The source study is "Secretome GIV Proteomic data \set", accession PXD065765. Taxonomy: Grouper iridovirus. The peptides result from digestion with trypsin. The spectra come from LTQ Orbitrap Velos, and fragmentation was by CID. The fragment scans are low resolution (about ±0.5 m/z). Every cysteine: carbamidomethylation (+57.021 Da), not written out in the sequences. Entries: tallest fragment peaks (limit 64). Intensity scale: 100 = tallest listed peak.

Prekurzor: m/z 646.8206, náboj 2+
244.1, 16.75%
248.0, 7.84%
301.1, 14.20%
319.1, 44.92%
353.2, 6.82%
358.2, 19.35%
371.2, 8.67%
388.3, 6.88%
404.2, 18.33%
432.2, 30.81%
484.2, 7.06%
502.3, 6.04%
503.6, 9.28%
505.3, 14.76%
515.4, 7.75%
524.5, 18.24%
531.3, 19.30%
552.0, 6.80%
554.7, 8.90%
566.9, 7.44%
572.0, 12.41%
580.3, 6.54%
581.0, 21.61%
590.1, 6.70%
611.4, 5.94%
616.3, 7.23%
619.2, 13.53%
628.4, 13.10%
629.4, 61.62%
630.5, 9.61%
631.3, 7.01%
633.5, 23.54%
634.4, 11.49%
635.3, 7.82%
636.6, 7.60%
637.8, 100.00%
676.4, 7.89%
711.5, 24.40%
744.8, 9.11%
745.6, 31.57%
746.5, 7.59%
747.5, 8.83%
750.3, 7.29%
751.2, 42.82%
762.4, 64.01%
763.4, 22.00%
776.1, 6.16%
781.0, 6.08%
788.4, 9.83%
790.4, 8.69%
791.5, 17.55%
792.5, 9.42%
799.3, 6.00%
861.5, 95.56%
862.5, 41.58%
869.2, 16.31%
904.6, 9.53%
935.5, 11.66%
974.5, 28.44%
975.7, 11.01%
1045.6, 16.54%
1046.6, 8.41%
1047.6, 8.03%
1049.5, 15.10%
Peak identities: 244.1 y2 +PK, 358.2 y3 +N, 505.3 y4 +F, 633.5 y5 +Q, 762.4 y6 +E, 861.5 y7 +V, 974.5 y8 +I, 1045.6 y9 +A, 566.9 y10^2+ +S, 248.0 b2 +CS, 319.1 b3 +A, 432.2 b4 +I, 531.3 b5 +V, 788.4 b7 +EQ, 935.5 b8 +F, 1049.5 b9 +N, 616.3 y5-NH3, 301.1 b3-H2O, 404.2 a4, 637.8 p-H2O^2+, 634.4 y5 isotope, 763.4 y6 isotope, 862.5 y7 isotope, 975.7 y8 isotope, 1046.6 y9 isotope
Top hit: CSAIVEQFNPK 99%
Calculated mass: 1291.6231 Da; Intensity explained: 58%; Bonds covered: 9 of 10; Taxon: Grouper iridovirus; Precursor neutral mass: 1291.627 Da